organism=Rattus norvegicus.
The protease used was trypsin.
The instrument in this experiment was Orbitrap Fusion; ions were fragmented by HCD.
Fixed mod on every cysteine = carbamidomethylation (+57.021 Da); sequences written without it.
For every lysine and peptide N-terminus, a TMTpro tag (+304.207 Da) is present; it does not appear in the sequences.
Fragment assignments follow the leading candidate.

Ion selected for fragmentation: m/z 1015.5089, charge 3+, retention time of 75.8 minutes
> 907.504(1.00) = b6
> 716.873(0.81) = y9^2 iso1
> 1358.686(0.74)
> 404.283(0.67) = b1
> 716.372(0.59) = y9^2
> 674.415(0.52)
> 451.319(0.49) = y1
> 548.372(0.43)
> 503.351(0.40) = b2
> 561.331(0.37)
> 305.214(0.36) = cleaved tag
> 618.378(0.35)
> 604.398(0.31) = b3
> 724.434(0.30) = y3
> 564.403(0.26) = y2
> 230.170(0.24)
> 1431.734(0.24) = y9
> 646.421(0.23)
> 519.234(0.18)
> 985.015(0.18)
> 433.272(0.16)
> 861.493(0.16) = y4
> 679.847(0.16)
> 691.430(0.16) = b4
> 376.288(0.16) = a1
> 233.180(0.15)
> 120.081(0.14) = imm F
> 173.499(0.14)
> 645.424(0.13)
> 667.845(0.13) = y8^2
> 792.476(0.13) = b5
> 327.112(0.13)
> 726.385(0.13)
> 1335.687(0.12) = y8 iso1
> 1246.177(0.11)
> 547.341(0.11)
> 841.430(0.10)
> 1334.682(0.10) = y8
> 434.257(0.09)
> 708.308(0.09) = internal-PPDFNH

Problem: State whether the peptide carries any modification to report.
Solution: No reportable modification.

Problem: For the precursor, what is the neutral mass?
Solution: That works out to 3043.505 Da: (m/z − 1.00728) × 3.

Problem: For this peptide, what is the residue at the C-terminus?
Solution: Lysine, written K.

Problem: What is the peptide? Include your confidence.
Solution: VVTSTDPSCSGFAPPDFNHCLK
Assignment confidence: 99%

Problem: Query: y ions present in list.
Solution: y1, y2, y3, y4, y8 and y9.

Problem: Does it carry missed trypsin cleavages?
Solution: No, none.